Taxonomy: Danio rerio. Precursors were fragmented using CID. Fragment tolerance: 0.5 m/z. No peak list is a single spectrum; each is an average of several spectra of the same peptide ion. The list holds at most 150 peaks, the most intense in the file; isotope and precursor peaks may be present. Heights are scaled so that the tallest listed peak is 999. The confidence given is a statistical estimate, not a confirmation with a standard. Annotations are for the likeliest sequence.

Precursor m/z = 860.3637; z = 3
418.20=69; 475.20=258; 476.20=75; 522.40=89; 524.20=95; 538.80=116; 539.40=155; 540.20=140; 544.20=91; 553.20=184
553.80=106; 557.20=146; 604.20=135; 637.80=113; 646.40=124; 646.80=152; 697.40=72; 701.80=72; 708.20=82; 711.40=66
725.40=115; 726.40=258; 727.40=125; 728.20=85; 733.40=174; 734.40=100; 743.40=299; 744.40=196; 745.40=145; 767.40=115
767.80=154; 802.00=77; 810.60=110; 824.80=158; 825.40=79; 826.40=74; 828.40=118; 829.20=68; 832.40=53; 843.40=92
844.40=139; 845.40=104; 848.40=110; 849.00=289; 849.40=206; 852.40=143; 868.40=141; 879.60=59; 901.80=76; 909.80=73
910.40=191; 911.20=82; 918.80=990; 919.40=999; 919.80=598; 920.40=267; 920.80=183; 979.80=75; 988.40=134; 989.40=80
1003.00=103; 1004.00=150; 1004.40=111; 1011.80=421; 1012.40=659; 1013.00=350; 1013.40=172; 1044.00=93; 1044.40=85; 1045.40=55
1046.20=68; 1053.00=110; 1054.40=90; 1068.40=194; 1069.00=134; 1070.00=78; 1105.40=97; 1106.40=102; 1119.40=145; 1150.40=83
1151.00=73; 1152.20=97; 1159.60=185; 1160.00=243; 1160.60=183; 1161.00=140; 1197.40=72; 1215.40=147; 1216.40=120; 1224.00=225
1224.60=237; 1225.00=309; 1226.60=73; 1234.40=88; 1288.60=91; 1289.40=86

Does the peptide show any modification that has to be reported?
No, none to report.

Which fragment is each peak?
mz,ion
418.20,y3 +REN
475.20,y4 +G
604.20,y5 +E
733.40,y6 +E
919.40,y8 +DA
1105.40,y10 +GE
646.40,y12^2+ +GE
767.40,y14^2+ +NQ
824.80,y15^2+ +D
868.40,y16^2+ +S
918.80,y17^2+ +T
1011.80,y18^2+ +W
1068.40,y19^2+ +L
743.40,b6
844.40,b7 +T
1288.60,b11
988.40,b18^2+
1053.00,b19^2+ +E
1159.60,b21^2+ +GR
725.40,b6-H2O
726.40,b6-NH3
879.60,b16-H2O^2+
476.20,y4 iso1
727.40,b6-NH3 iso1
734.40,y6 iso1
1289.40,b11 iso1

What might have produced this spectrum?
DNLTLWTSDNQGEGEDAEEGREN, secure